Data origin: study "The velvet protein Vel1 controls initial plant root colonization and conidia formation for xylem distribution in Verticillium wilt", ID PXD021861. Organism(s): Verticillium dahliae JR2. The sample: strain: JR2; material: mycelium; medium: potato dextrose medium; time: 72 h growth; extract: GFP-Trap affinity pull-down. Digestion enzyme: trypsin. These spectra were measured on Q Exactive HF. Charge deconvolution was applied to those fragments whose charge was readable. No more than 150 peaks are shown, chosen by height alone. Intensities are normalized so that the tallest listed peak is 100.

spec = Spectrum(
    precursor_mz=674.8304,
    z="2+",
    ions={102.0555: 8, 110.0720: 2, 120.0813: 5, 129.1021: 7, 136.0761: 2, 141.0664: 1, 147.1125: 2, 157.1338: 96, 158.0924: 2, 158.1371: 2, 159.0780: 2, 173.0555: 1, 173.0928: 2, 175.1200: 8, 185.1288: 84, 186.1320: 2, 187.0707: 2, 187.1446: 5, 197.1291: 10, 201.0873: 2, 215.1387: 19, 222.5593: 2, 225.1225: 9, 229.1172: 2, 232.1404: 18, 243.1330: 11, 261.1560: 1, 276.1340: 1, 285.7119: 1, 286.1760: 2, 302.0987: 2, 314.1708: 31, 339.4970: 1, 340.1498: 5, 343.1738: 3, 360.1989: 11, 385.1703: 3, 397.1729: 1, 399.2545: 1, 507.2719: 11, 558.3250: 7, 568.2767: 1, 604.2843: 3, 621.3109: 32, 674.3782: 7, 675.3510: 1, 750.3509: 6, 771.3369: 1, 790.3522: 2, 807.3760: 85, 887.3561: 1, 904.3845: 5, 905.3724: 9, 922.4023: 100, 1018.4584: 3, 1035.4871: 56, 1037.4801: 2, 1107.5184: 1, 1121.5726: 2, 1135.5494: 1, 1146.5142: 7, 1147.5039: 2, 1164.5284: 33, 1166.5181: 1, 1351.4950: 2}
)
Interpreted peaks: 175.12 [y1]; 232.14 [y2]; 360.20 [y3]; 507.27 [y4]; 621.31 [y5]; 750.35 [y6]; 807.38 [y7]; 922.40 [y8]; 1035.49 [y9]; 1164.53 [y10]; 185.13 [b2]; 314.17 [b3]; 158.09 [y1-NH3]; 343.17 [y3-NH3]; 604.28 [y5-NH3]; 790.35 [y7-NH3]; 904.38 [y8-H2O]; 905.37 [y8-NH3]; 1018.46 [y9-NH3]; 1146.51 [y10-H2O]; 157.13 [a2]; 286.18 [a3]; 159.08 [GE-CO internal]; 173.06 [DG internal]; 187.07 [GE internal]; 215.14 [LE-CO internal]; 225.12 [LE-H2O internal]; 229.12 [LD internal]; 243.13 [LE internal]; 276.13 [FQ internal]; 302.10 [DGE internal]; 102.06 [imm. E]; 120.08 [imm. F]; 158.14 [a2+i]; 186.13 [b2+i]
Interpretation: ALELDGENFQGR, 99%
Chemical formula: C57H89N17O21; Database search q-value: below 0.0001; Order not shown by the fragments: A1-L2